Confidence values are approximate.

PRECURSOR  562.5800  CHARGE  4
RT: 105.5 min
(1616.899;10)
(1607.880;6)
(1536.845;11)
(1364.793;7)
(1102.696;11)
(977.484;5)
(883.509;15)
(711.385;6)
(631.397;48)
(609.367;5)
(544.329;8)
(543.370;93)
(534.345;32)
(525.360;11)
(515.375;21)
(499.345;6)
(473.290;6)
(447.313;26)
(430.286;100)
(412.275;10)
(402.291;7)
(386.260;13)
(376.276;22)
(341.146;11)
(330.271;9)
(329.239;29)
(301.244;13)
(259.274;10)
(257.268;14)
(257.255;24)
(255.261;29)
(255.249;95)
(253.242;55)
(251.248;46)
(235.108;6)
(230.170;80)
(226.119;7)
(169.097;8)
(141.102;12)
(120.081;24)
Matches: {"[TMT6plex]-VTIPAGDFDK[TMT6plex]NPSAK[TMT6plex]": 0.99}
Formula: C93[13C]12H170N21[15N]3O29; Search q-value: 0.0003; Protein: Complement C3-like (A0A3Q2EAS2); Residues: 91-105; Protein's organism: Cyprinodon variegatus; Stretches of unproven order: G6-D7, K10-N11
Fragment annotation: 120.081 (imm. F); 141.102 (internal PA-CO); 169.097 (internal PA); 226.119 (internal PAG); 230.170 (intact tag); 301.244 (a1+); 329.239 (b1+); 341.146 (internal PAGD); 376.276 (y1+); 402.291 (a2+); 412.275 (b2-H2O+); 430.286 (b2+); 447.313 (y2+); 473.290 (internal DK[TMT6plex]); 515.375 (a3+); 525.360 (b3-H2O+); 534.345 (y3+); 543.370 (b3+); 609.367 (y7++); 631.397 (y4+); 883.509 (b7+); 1102.696 (y6+); 1364.793 (y8+); 1536.845 (y10+); 1607.880 (y11+); 1616.899 (b11+)

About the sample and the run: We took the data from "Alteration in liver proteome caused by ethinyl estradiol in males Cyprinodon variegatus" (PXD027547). The biological source of the sample is Cyprinodon variegatus. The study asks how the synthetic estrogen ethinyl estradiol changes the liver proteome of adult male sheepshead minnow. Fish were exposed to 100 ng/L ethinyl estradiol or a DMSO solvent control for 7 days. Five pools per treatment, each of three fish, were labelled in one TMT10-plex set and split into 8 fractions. Recorded for this sample: run type: fraction series; material: liver; sex: male; TMT mix: 5 ethinyl estradiol 100 ng/L pools and 5 solvent control (DMSO) pools; time: 7 days exposure. The digest was prepared with trypsin. Mass spectrometer: LTQ Orbitrap Elite.